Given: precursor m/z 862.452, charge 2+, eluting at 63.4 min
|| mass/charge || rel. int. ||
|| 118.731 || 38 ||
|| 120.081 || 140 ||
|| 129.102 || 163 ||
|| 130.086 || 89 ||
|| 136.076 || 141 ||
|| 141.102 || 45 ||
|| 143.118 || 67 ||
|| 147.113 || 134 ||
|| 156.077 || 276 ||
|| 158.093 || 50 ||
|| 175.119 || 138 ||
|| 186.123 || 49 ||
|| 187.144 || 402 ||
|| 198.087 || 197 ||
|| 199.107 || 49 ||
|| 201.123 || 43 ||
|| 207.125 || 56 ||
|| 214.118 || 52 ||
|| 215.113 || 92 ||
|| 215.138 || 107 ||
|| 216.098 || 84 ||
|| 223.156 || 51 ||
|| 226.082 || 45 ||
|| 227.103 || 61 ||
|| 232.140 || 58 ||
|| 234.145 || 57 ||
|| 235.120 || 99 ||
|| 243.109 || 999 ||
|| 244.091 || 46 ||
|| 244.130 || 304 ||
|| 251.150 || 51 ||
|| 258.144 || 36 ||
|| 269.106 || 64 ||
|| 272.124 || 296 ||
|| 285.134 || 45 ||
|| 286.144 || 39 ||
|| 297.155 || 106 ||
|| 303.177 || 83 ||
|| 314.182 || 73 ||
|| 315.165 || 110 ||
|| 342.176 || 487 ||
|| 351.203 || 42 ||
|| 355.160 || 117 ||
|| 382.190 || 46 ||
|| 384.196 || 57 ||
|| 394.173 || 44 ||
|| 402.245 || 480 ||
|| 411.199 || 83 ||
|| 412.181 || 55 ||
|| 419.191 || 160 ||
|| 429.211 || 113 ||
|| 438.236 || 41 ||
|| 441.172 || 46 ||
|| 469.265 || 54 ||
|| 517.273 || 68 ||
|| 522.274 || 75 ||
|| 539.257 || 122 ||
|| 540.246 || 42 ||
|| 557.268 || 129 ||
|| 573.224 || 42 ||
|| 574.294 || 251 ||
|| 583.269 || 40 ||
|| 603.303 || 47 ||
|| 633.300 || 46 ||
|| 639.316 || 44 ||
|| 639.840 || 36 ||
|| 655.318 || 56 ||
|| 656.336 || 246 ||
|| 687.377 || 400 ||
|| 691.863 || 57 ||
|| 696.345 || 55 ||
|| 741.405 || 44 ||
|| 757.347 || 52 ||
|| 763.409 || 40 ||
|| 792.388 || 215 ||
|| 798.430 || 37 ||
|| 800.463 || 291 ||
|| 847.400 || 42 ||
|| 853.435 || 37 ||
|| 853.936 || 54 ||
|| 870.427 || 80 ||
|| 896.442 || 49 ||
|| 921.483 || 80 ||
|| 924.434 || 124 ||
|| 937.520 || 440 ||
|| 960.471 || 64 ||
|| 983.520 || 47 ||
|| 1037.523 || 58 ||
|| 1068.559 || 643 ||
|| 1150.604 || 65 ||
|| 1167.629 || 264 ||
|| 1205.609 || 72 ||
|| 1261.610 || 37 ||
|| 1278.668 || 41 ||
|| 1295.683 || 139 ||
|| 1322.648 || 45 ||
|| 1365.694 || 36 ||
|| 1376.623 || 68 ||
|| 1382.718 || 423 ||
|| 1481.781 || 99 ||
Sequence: (+57.02)-ANVSQVMHIIGDVAGR
Certainty: 70%
Other possibilities: none
Labelled peaks: 158.093 y1-NH3+; 175.119 y1+; 186.123 internal NV-CO; 198.087 internal SQ-H2O; 214.118 internal NV; 215.113 a2+; 216.098 internal SQ; 223.156 internal HI-CO; 226.082 b2-NH3+; 232.140 y2+; 243.109 b2+; 251.150 internal HI; 269.106 internal MH; 272.124 internal GDV; 297.155 internal VSQ-H2O; 303.177 y3+; 314.182 a3+; 315.165 internal VSQ; 342.176 b3+; 382.190 internal MHI; 402.245 y4+; 411.199 b4-H2O+; 412.181 b4-NH3+; 429.211 b4+; 469.265 y9++; 517.273 y5+; 539.257 b5-H2O+; 540.246 b5-NH3+; 557.268 b5+; 574.294 y6+; 639.840 y12-NH3++; 656.336 b6+; 687.377 y7+; 691.863 y13++; 800.463 y8+; 853.435 precursor-H2O++; 853.936 precursor-NH3++; 896.442 a8+; 924.434 b8+; 937.520 y9+; 1037.523 b9+; 1068.559 y10+; 1150.604 b10+; 1167.629 y11+; 1278.668 y12-NH3+; 1295.683 y12+; 1322.648 b12+; 1365.694 y13-NH3+; 1382.718 y13+; 1481.781 y14+

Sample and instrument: This sample is of Escherichia coli origin. The sample was digested using trypsin. Fragment spectra were generated by HCD and measured on Q Exactive.